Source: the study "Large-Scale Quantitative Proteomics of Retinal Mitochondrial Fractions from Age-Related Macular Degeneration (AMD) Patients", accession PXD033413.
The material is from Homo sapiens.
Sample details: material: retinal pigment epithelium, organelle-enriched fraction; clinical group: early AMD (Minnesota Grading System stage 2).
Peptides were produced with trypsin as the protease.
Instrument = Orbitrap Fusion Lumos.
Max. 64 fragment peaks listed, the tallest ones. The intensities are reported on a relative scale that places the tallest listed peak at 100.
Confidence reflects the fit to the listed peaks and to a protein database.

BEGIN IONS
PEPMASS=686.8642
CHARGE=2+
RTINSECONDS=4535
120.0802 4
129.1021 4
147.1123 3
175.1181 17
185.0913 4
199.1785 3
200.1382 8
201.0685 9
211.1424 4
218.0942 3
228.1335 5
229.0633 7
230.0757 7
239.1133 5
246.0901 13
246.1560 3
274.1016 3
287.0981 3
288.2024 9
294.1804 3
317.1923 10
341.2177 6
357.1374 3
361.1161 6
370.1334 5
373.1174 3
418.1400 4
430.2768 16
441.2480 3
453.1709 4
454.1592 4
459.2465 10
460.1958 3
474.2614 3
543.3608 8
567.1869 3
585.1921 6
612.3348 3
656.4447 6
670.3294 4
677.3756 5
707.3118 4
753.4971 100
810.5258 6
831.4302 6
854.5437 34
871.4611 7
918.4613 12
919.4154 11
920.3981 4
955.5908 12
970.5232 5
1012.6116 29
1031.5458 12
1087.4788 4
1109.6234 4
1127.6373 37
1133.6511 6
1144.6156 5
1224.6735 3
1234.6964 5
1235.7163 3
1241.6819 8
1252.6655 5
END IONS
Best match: MNDGTTPLILAAR [confident]
Modified residues: none
Molecular formula: C58H101N17O19S
Explained intensity: 61%
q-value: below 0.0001
From protein: Neurogenic locus notch homolog protein 2 (NOTCH2, Q04721)
Observed mass: 1371.714 Da
Residues whose order the peaks leave open: none
Matched peaks:
175.1181	y1
211.1424	PL internal
218.0942	a2
229.0633	b2-NH3
230.0757	ND internal
246.0901	b2
246.1560	y2
274.1016	DGT internal
287.0981	NDG internal
317.1923	y3
361.1161	b3
418.1400	b4
430.2768	y4
543.3608	y5
612.3348	y12-H2O++
656.4447	y6
753.4971	y7
854.5437	y8
955.5908	y9
1012.6116	y10
1109.6234	y11-H2O
1127.6373	y11
1241.6819	y12
Probably mixed in: NLLLSGAQLEASR (2+), giving b2 228.1335, b3 341.2177, y8 831.4302, y9 918.4613, y10 1031.5458